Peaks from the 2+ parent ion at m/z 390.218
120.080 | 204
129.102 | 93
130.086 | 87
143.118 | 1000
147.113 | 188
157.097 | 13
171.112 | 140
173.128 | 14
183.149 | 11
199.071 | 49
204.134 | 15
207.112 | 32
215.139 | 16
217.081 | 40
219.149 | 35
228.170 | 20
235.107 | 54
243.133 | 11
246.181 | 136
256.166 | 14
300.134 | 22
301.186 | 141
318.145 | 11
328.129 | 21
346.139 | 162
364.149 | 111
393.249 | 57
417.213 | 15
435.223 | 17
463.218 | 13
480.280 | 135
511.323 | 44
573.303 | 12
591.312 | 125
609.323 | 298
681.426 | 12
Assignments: y1 147.113; y2 246.181; y3 393.249; y4 480.280; y5 609.323; b2 171.112; y1-H2O 129.102; y1-NH3 130.086; y2-H2O 228.170; y5-H2O 591.312; a2 143.118; int ES-H2O 199.071; int SF-CO 207.112; int LE-CO 215.139; int ES 217.081; int SF 235.107; int LE 243.133; int ESF-H2O 346.139; int ESF 364.149; int ESFV 463.218; imm(F) 120.080
Hits:
- GLESFVK, very high
Modified residues: none
Theoretical neutral mass: 778.4225 Da
Share of listed intensity explained: 88%
Bond coverage: 5 of 6
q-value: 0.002

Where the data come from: The sample material stems from Marchantia polymorpha. Proteolysis was carried out with trypsin. The mass spectrometer used was Orbitrap Exploris 480, with HCD as the fragmentation method.